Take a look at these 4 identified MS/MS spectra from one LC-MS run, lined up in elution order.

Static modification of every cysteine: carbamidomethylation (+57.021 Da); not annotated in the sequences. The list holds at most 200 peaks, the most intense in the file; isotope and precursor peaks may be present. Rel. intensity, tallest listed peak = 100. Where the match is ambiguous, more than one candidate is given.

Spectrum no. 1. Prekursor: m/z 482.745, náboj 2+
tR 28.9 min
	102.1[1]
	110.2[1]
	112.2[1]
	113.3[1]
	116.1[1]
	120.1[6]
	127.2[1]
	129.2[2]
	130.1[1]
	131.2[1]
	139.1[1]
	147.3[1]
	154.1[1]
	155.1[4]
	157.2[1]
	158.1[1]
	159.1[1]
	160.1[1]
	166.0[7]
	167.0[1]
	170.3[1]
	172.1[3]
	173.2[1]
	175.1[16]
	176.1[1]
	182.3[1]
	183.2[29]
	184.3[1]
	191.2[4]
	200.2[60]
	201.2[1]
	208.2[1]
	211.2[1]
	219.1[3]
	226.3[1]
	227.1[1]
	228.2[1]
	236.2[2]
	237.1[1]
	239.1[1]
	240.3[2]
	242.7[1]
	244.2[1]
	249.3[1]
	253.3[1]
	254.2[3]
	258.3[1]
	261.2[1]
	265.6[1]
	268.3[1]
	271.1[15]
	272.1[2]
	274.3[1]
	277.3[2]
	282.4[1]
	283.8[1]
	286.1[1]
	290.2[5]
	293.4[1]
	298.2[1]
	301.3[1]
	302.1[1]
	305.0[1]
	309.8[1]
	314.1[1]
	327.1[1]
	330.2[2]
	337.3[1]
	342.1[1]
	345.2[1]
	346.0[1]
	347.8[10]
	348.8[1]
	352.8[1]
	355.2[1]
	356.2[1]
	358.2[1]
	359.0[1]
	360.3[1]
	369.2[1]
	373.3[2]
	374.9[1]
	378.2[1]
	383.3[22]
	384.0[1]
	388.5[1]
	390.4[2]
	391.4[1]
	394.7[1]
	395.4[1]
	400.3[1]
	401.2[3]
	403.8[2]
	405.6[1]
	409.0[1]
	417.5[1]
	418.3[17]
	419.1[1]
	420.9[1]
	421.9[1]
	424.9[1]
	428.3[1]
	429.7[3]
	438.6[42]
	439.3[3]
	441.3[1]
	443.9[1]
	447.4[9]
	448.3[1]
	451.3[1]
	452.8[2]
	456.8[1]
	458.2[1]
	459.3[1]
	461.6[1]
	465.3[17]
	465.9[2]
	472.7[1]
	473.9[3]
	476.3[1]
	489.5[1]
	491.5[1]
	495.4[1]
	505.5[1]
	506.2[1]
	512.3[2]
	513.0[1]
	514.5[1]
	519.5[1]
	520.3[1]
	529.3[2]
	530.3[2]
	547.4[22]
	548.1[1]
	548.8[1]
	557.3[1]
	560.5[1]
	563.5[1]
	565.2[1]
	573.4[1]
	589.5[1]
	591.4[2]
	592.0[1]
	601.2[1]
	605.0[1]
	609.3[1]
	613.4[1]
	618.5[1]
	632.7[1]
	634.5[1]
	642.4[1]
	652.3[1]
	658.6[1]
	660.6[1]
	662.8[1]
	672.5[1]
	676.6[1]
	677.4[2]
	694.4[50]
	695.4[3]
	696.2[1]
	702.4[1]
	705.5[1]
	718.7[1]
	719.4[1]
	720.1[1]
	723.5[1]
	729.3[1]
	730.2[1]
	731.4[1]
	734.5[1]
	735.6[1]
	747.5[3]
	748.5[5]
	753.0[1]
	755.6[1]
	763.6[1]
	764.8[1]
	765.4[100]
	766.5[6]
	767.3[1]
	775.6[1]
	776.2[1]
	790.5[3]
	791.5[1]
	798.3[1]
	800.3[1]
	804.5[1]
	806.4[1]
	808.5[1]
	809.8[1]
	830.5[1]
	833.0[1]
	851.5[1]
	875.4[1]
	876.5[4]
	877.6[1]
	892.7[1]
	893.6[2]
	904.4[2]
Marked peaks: {"175.1": "y1 +R", "290.2": "y2 +D", "547.4": "y4 +EK", "694.4": "y5 +F", "347.8": "y5++", "765.4": "y6 +A", "383.3": "y6++", "893.6": "y7 +Q", "447.4": "y7++", "200.2": "b2 +AQ", "271.1": "b3 +A", "790.5": "b7", "747.5": "y6-H2O", "748.5": "y6-NH3", "876.5": "y7-NH3", "183.2": "b2-NH3", "254.2": "b3-NH3", "172.1": "a2", "390.4": "a4", "418.3": "y3 or b4", "473.9": "p-H2O++", "120.1": "immonium F", "695.4": "y5 iso1", "766.5": "y6 iso1", "791.5": "b7 iso1", "877.6": "y7-NH3 iso1"}
Sequence: AQAFEKDR (0.99)

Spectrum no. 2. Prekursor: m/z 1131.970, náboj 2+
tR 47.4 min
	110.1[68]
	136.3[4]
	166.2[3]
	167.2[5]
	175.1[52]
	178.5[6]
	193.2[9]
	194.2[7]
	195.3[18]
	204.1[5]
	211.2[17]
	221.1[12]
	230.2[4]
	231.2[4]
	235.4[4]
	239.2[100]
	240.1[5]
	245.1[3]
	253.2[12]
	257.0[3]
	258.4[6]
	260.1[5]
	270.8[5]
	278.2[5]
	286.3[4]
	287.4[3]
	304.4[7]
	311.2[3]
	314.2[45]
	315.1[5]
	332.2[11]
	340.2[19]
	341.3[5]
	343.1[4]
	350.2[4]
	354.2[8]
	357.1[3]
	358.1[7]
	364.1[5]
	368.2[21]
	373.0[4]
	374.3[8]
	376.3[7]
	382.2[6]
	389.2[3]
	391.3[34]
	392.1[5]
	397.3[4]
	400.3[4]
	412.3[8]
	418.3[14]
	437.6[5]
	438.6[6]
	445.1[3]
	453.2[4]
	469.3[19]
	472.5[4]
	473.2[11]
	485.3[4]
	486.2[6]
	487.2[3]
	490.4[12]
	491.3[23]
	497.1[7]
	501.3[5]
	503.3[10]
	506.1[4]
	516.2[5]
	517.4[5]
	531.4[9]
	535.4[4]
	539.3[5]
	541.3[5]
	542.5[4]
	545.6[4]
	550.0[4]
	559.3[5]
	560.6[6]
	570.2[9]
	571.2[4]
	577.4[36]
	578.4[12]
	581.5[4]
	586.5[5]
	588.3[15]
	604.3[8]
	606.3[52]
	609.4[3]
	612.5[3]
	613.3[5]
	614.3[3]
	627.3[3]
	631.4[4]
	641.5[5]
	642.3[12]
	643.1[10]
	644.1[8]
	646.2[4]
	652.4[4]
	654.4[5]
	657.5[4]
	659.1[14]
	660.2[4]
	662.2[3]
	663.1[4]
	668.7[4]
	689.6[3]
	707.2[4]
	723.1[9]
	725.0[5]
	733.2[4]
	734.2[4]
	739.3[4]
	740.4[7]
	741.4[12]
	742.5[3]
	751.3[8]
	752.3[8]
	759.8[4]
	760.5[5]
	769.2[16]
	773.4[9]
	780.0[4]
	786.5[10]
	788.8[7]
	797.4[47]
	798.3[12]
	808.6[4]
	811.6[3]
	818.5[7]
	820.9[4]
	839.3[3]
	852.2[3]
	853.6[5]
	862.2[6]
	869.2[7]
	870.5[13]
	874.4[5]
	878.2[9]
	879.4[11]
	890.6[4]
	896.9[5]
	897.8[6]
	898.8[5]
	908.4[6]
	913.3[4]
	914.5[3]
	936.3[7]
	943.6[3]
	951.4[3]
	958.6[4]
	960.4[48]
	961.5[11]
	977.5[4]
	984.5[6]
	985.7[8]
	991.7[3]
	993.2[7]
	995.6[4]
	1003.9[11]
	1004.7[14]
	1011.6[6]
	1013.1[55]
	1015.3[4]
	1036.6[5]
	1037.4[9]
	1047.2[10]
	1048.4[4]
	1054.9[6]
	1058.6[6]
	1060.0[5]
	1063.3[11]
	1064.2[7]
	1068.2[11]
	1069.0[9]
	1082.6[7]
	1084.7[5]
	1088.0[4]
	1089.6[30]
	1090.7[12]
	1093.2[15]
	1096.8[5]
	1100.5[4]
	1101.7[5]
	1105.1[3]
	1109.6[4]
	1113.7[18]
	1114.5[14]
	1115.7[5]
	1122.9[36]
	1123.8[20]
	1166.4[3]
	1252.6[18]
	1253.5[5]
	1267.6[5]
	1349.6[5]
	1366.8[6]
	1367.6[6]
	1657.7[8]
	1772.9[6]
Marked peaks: {"175.1": "y1 +R", "304.4": "y2 +E", "391.3": "y3 +S", "490.4": "y4 +V", "577.4": "y5 +S", "740.4": "y6 +Y", "797.4": "y7 +G", "960.4": "y8 +Y", "1089.6": "y9 +E", "1252.6": "y10 +Y", "1366.8": "y11 +N", "1657.7": "y13 +YQ", "1772.9": "y14 +D", "1013.1": "y16++ +HD", "239.2": "b2 +HT", "376.3": "b3 +H", "491.3": "b4 +D", "606.3": "b5 +D", "769.2": "b6 +Y", "286.3": "y2-H2O", "374.3": "y3-NH3", "221.1": "b2-H2O", "473.2": "b4-H2O", "588.3": "b5-H2O", "751.3": "b6-H2O", "879.4": "b7-H2O", "211.2": "a2", "741.4": "a6", "1122.9": "p-H2O++", "136.3": "immonium Y", "578.4": "y5 iso1", "798.3": "y7 iso1", "961.5": "y8 iso1", "1090.7": "y9 iso1", "1253.5": "y10 iso1", "1367.6": "y11 iso1"}
Sequence: HTHDDYQNYEYGYSVSER (0.99)

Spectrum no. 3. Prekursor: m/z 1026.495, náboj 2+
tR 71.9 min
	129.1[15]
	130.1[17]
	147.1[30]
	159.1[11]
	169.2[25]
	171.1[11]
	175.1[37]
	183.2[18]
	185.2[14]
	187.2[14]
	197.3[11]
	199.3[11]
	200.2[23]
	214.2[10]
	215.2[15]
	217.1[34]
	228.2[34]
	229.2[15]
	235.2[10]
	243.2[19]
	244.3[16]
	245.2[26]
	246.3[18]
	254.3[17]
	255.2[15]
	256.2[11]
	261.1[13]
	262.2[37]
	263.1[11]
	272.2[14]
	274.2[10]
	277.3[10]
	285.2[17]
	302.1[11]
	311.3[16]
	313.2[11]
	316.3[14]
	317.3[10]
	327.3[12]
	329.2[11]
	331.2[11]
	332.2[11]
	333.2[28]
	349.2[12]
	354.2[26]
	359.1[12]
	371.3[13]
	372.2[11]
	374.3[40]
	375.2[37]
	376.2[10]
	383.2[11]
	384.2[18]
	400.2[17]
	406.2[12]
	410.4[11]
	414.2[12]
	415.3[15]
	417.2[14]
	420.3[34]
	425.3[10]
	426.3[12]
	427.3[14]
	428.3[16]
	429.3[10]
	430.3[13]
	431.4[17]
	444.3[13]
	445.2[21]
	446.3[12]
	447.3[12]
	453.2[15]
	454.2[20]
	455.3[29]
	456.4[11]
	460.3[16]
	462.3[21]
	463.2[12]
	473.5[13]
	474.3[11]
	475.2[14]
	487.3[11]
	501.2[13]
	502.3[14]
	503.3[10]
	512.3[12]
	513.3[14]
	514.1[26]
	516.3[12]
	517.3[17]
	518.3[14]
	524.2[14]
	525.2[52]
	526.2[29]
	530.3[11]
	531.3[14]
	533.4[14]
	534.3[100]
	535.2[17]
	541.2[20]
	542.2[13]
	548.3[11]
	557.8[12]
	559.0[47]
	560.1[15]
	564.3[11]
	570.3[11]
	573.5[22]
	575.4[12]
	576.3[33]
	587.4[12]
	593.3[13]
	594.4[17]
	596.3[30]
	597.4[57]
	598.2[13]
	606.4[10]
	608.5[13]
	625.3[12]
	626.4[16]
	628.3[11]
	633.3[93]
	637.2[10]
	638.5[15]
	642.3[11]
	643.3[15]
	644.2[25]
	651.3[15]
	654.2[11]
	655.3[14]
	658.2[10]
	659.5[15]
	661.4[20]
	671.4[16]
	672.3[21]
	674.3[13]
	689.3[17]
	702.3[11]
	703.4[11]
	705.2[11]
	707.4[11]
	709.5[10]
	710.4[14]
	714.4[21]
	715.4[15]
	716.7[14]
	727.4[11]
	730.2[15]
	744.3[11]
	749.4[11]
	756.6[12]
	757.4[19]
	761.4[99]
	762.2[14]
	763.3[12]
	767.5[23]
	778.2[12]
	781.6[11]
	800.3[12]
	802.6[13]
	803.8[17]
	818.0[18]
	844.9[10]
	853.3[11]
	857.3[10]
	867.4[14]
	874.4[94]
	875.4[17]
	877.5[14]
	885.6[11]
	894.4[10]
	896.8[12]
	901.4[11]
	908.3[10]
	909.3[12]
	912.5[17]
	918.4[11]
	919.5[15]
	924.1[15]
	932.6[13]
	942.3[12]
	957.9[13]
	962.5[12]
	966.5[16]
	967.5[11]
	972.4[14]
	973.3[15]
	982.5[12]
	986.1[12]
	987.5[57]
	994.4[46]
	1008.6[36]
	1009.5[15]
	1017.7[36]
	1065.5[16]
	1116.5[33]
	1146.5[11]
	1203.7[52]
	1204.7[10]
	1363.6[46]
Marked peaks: {"175.1": "y1 +R", "262.2": "y2 +S", "333.2": "y3 +A", "420.3": "y4 +S", "534.3": "y5 +N", "633.3": "y6 +V", "761.4": "y7 +Q", "874.4": "y8 +L", "987.5": "y9 +I", "1116.5": "y10 +E", "559.0": "y10++", "1203.7": "y11 +S", "1363.6": "y12 +C", "228.2": "b2 +IN", "462.3": "b4 +M(+15.99)S", "576.3": "b5 +N", "689.3": "b6 +L", "1065.5": "b9 +CSE", "245.2": "y2-NH3", "516.3": "y5-H2O", "517.3": "y5-NH3", "672.3": "b6-NH3", "918.4": "b8-H2O", "200.2": "a2", "548.3": "a5", "661.4": "a6", "1017.7": "p-H2O++", "535.2": "y5 iso1", "762.2": "y7 iso1", "875.4": "y8 iso1", "1204.7": "y11 iso1"}
Sequence: INM(+15.99)SNLCSEILQVNSASR (0.99)

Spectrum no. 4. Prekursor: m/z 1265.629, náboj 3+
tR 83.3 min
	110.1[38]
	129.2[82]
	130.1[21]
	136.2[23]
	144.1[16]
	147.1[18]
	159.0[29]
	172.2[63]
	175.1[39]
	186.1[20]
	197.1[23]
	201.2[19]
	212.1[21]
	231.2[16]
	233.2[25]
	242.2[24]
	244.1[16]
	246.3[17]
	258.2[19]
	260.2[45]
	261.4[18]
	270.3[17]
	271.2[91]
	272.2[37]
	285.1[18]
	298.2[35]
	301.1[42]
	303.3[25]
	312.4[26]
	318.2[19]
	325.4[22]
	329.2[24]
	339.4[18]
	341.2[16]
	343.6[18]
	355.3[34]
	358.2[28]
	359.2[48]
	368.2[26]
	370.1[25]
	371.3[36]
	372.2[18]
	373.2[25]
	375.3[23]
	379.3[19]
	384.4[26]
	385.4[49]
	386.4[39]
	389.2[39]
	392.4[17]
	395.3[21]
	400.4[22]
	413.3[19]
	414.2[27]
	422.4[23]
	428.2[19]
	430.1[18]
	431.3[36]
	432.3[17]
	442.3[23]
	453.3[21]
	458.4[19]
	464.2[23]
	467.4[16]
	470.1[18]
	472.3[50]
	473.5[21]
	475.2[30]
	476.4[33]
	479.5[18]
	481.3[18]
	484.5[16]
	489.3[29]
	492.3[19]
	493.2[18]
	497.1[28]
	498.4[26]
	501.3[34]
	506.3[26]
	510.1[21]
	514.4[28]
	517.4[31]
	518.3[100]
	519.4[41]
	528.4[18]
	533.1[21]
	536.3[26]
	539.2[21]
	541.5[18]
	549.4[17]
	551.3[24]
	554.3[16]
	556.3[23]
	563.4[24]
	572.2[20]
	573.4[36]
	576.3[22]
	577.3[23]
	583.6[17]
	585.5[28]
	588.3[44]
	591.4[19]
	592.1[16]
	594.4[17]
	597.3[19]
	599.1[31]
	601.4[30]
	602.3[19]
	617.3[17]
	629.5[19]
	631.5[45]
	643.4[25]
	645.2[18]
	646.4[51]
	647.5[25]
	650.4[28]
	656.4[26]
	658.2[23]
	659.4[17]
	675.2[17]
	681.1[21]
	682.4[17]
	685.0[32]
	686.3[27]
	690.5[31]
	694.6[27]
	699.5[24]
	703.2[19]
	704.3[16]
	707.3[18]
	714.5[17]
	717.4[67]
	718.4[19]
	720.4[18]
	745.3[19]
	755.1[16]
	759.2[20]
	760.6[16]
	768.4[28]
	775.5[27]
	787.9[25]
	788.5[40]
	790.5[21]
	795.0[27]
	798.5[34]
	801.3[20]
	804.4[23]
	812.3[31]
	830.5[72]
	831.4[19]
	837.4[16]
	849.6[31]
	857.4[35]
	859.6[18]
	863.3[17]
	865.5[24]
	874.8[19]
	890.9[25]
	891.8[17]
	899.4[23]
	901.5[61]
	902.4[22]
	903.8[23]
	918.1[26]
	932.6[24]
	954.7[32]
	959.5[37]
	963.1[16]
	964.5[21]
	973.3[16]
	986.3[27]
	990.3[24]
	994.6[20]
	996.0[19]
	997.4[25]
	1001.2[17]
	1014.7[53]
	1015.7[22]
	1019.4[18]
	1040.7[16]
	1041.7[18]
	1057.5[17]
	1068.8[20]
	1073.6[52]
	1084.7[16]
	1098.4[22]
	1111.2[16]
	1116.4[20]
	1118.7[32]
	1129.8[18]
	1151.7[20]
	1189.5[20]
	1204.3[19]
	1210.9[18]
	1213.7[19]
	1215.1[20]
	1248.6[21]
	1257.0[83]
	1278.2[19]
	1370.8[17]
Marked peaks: {"147.1": "y1 +K", "431.3": "y3 +HF", "518.3": "y4 +S", "631.5": "y5 +L", "959.5": "y8 +EAQ", "1073.6": "y9 +N", "954.7": "y16++", "517.4": "b5", "717.4": "b7 +SI", "359.2": "b7++", "901.5": "b9 +LA", "1014.7": "b10 +I", "1370.8": "b14", "129.2": "y1-H2O", "413.3": "y3-H2O", "830.5": "b8 or y7", "110.1": "immonium H", "136.2": "immonium Y", "519.4": "y4 iso1", "718.4": "b7 iso1", "902.4": "b9 iso1", "1015.7": "b10 iso1"}
Sequence: KTSSLSILAIAGVEPYQEKPGEEYMNEAQLSHFK (0.90)

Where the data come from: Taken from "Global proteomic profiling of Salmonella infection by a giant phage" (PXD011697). Enzymatic digestion was performed using trypsin. Analysis was carried out on Orbitrap Fusion Lumos. Fragment m/z values are accurate only to about 0.5.